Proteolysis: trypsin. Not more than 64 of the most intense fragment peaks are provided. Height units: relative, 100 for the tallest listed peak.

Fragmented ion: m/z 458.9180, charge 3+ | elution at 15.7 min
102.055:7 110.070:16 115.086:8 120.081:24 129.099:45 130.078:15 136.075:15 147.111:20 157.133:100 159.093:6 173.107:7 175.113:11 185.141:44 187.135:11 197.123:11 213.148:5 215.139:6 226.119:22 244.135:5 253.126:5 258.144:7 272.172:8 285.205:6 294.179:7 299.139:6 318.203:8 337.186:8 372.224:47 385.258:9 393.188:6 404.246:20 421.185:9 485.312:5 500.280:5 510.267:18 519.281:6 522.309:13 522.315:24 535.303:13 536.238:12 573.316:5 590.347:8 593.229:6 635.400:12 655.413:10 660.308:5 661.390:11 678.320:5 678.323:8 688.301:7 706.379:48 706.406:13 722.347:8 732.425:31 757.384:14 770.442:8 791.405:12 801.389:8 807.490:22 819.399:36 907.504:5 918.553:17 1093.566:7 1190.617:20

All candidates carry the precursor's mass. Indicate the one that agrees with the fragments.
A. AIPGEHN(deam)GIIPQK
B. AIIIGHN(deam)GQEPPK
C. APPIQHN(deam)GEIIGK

A, that is, AIPGEHN(deam)GIIPQK. The matched b and y ions number 8 for A, 2 for B and 1 for C.

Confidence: very strong, 99%
Matched peaks:
147.11,y1
372.22,y3
485.31,y4
655.41,y6
770.44,y7
907.50,y8
1093.57,y10
1190.62,y11
258.14,y2-17
510.27,y9-17(2+)
157.13,a2
421.19,PGEH internal
593.23,PGEHN(deam)G internal
102.06,immonium E
110.07,immonium H